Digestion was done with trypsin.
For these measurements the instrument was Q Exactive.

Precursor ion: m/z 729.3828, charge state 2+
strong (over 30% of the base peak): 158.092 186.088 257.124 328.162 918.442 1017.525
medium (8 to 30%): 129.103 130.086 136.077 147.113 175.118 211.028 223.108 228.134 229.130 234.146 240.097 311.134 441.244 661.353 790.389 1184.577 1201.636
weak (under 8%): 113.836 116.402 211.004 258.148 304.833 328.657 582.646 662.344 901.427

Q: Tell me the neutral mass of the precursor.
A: M = (m/z − 1.00728) × 2 = 1456.751 Da.

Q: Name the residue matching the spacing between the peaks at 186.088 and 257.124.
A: Observed difference: 71.036. Matching residue: alanine (A). Residue mass: 71.037.

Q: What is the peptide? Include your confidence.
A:
1. NAAAIVQESGADALK (prob. 99%)

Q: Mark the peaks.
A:
147.113	y_1 +K
661.353	y_7
790.389	y_8 +E
918.442	y_9 +Q
1017.525	y_10 +V
1201.636	y_12 +AI
186.088	b_2 +NA
257.124	b_3 +A
328.162	b_4 +A
441.244	b_5 +I
129.103	y_1-H2O
130.086	y_1-NH3
901.427	y_9-NH3
240.097	b_3-NH3
311.134	b_4-NH3
158.092	a_2
229.130	a_3
228.134	int(VQ)

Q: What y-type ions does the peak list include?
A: y1, y7, y8, y9, y10 and y12.

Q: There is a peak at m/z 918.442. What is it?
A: The signal at m/z 918.442 is annotated y_9: the last 9 residues (QESGADALK), charge 1+.